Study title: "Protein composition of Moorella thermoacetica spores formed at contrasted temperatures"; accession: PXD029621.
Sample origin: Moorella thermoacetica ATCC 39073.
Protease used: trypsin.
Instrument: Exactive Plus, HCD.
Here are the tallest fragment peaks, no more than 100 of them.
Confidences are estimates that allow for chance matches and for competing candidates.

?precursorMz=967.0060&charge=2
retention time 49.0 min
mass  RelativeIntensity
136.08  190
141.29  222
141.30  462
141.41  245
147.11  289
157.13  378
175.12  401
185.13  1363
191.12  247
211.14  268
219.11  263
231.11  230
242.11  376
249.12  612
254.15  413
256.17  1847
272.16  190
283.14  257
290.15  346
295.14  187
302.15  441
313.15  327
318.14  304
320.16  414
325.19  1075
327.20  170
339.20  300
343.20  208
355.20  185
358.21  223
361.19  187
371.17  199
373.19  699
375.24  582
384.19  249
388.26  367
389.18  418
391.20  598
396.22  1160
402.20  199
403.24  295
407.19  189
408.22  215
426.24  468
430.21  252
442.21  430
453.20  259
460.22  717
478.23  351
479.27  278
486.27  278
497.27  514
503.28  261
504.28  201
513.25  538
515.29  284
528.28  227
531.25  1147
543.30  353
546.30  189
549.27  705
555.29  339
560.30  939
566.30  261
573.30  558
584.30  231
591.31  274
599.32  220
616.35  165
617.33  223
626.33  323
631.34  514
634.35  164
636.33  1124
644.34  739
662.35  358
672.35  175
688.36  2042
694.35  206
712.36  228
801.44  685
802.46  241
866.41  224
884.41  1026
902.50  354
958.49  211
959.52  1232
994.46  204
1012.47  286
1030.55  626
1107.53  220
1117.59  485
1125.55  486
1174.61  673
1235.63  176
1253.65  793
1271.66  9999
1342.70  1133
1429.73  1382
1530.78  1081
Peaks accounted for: 147.11 -> y1 | 388.26 -> y3 | 503.28 -> y4 | 560.30 -> y5 | 631.34 -> y6 | 688.36 -> y7 | 801.44 -> y8 | 902.50 -> y9 | 959.52 -> y10 | 1030.55 -> y11 | 1117.59 -> y12 | 1174.61 -> y13 | 1271.66 -> y14 | 636.33 -> y14^2+ | 1342.70 -> y15 | 1429.73 -> y16 | 1530.78 -> y17 | 185.13 -> b2 | 256.17 -> b3 | 403.24 -> b4 | 504.28 -> b5 | 591.31 -> b6 | 662.35 -> b7 | 1253.65 -> y14-H2O | 486.27 -> b5-H2O | 573.30 -> b6-H2O | 644.34 -> b7-H2O | 157.13 -> a2 | 375.24 -> a4 | 634.35 -> a7 | 958.49 -> p-NH3^2+ | 191.12 -> int(AF-CO) | 219.11 -> int(AF) | 231.11 -> int(FT-H2O) | 242.11 -> int(PGS) | 249.12 -> int(FT) | 254.15 -> int(GTL-H2O) | 272.16 -> int(GTL) | 290.15 -> int(AAF) | 302.15 -> int(AFT-H2O) | 313.15 -> int(SAPG) | 320.16 -> int(AFT) | 343.20 -> int(AGTL) | 391.20 -> int(AAFT) | 407.19 -> int(AFTS)
Best candidate: IAAFTSAPGSAGTLGAGDQIK
ID confidence: very high
Theoretical neutral mass: 1931.9953 Da | Mass error: +1.1 ppm | Matched intensity: 65% | Bonds covered: 18 of 20 | Precursor neutral mass: 1931.997 Da